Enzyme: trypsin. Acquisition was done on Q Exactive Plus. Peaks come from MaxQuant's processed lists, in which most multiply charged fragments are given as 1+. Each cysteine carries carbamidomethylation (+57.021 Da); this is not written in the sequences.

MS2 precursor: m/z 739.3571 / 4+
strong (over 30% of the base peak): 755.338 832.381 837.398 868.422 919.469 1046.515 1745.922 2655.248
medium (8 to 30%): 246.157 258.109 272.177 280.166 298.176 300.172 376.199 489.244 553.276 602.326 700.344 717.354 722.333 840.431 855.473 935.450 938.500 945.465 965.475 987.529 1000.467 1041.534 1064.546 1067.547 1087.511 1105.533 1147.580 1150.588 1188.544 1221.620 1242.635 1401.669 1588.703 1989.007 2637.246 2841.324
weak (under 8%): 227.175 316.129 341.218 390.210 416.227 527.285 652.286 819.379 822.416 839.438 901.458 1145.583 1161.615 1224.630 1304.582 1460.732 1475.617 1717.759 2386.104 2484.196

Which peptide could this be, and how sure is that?
- LWGNVDRPTVVELGDDTSYHFYSQR - 0.99

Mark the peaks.
y3+	390.210
y4+	553.276
y5+	700.344
y6+	837.398
y7+	1000.467
y8+	1087.511
y9+	1188.544
y10++	652.286
y12+	1475.617
y13+	1588.703
y14+	1717.759
y21+	2484.196
y23+	2655.248
y24+	2841.324
b2+	300.172
b8+	938.500
y6-H2O+	819.379
y23-H2O+	2637.246
a2+	272.177
int(PTV-H2O)	280.166
int(PTV)	298.176

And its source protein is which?
Phage tail protein (HWQ14_08370, A0A7H8UCV9), residues 375 to 399.

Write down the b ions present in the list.
b2 and b8.

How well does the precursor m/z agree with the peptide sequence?
Theory gives m/z 739.3571; the error is then -0.1 ppm.